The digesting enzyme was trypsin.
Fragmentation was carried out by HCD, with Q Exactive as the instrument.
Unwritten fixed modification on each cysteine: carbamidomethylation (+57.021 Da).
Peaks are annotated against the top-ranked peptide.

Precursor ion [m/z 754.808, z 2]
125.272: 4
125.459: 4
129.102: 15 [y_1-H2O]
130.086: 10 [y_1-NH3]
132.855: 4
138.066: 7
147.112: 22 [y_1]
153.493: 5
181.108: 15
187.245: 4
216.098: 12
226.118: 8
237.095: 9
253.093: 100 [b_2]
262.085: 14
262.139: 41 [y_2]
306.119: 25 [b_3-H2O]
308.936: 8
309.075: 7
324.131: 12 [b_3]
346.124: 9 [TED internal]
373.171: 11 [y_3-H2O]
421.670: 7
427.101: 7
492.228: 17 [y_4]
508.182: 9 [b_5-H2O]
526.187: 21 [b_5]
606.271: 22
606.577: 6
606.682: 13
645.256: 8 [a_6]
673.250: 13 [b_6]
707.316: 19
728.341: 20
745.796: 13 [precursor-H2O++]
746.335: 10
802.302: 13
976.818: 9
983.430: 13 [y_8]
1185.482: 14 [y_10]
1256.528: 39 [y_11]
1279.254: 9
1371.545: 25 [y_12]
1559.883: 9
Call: HDASDFDTQTEDK
Confidence in the match: 99%
Modified residues: none | Calculated mass: 1507.6063 Da | Cleavages seen: 8 of 12 | Precursor neutral mass: 1507.601 Da | Residues whose order the peaks leave open: S4-D5, D7-Q9, T10-E11